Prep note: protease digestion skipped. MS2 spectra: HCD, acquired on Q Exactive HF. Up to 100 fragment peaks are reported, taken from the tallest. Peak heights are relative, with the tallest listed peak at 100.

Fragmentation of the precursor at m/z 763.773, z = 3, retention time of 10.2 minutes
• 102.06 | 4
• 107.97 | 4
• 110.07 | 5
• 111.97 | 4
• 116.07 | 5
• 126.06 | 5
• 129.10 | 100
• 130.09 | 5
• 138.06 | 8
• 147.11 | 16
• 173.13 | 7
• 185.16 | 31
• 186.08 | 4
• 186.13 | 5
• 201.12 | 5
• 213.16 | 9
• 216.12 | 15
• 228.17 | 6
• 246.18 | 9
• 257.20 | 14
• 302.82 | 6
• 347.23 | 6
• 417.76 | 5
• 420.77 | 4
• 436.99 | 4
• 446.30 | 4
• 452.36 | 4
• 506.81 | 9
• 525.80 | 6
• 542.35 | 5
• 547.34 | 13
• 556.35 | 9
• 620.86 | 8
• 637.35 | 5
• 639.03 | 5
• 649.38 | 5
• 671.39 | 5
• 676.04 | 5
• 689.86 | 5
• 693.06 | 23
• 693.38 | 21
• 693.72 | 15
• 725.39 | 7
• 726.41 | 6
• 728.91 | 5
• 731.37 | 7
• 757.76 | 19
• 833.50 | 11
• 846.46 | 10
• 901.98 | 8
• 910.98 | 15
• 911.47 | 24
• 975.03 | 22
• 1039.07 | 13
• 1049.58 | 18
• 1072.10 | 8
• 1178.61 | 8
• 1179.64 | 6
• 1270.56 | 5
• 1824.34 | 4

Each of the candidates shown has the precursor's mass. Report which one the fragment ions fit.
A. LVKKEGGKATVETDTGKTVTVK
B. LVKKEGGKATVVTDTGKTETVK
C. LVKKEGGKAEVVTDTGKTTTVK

A; LVKKEGGKATVETDTGKTVTVK.

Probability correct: 0.99
Assignments: 147.11 y1, 246.18 y2, 347.23 y3, 446.30 y4, 547.34 y5, 833.50 y8, 1049.58 y10, 1178.61 y11, 689.86 y13^2, 725.39 y14^2, 846.46 y17^2, 910.98 y18^2, 975.03 y19^2, 1039.07 y20^2, 693.06 y20^3, 213.16 b2, 420.77 b8^2, 506.81 b10^2, 556.35 b11^2, 620.86 b12^2, 671.39 b13^2, 728.91 b14^2, 1072.10 b21^2, 129.10 y1-18, 130.09 y1-17, 228.17 y2-18, 901.98 y18-18^2, 185.16 a2, 757.76 prec-18^3, 173.13 int TV-28, 186.13 int GK, 201.12 int TV, 257.20 int KK, 102.06 E immonium